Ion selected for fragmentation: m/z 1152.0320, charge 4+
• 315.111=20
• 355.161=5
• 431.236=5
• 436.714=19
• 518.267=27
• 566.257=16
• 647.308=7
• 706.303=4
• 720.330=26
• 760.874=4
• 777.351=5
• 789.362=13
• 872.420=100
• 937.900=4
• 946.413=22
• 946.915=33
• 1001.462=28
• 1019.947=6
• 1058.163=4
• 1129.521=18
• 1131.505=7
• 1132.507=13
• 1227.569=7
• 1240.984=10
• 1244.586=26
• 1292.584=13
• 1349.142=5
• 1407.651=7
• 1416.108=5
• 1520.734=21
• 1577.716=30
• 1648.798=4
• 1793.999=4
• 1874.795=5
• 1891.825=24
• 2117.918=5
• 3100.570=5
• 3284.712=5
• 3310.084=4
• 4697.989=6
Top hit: RPSYTN[+0.9840]GPQEIYIQQGN[+0.9840]GIFGMIFPGC[+57.0215]PSTYQEPQESQQR [highly likely]
Molecular formula: C201H298N54O67S2
Explained intensity: 90%
Bond coverage: 18 of 39
Source protein: Glycinin G2 (GY2, P04405)
Location: 78-117
Observed mass: 4604.099 Da
Annotation: int. PGC[+57.0215] at 315.11; int. PQE at 355.16; y3 at 431.24; y7++ at 436.71; y4 at 518.27; b10++ at 566.26; y5 at 647.31; int. PSTYQE at 706.30; b6 at 720.33; b13++ at 760.87; b7 at 777.35; y13++ at 789.36; y7 at 872.42; y16-NH3++ at 937.90; y16++ at 946.41; y16++ iso1 at 946.92; y8 at 1001.46; y17++ at 1019.95; y9 at 1129.52; b10 at 1131.51; b22++ at 1227.57; b11 at 1244.59; y10 at 1292.58; b24-NH3++ at 1349.14; b12 at 1407.65; b13 at 1520.73; y13 at 1577.72; b14 at 1648.80; y16-NH3 at 1874.80; y16 at 1891.83

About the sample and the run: Organism: Glycine max. Sample details: material: seed (soy ingredient); extract: Tris-HCl urea DTT PVPP buffer, tryptic digest. Digestion of the proteins employed trypsin. The instrument in this experiment was Q Exactive; ions were fragmented by HCD.